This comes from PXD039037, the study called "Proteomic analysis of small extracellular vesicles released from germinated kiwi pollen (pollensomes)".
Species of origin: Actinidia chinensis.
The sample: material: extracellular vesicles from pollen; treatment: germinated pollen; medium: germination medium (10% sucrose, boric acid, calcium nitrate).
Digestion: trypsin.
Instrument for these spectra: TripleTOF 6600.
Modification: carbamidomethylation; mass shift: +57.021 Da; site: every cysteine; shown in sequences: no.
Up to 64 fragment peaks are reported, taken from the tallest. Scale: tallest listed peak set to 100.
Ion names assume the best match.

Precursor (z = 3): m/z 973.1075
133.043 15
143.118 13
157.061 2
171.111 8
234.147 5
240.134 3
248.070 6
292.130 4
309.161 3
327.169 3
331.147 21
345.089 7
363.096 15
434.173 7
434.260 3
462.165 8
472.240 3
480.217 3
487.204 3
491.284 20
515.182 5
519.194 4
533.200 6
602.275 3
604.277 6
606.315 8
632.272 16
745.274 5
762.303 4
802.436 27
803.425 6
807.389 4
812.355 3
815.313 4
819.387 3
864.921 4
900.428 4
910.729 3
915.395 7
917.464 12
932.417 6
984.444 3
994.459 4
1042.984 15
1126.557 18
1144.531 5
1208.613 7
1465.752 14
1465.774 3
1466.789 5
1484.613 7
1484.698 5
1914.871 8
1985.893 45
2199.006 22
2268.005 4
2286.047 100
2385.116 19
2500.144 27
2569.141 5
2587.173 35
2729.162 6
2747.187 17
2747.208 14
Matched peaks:
C(cam) immonium	133.043
a2	143.118
b2	171.111
y2	234.147
internal CS	248.070
b3	331.147
internal CSD-18	345.089
internal CSD	363.096
y4	434.260
internal CSDV	462.165
y5	491.284
b5-18	515.182
b5	533.200
a6	604.277
y6	606.315
b6	632.272
y8	802.436
y14(2+)	807.389
y16(2+)	900.428
b9-17	915.395
y9	917.464
b9	932.417
y18-18(2+)	984.444
y19(2+)	1042.984
y11	1208.613
y13	1484.698
y17	1914.871
y18	1985.893
y20	2199.006
y21-18	2268.005
y21	2286.047
y22	2385.116
y23	2500.144
y24-18	2569.141
y24	2587.173
y25-18	2729.162
y25	2747.208
Best match: GICSDVSNVADADEFEYKDPVDGSISK 0.99
Modifications: only the fixed ones | Molecular formula: C123H189N31O49S | Theoretical neutral mass: 2916.2971 Da | Precursor error: +1.2 ppm | Matched intensity: 79% | Bond coverage: 19 of 26 | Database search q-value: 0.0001 | Organism: Actinidia chinensis | Order taken from the database: G1-I2, A12-D13, F15-E16, Y17-K18, P20-V21, S24-I25, S26-K27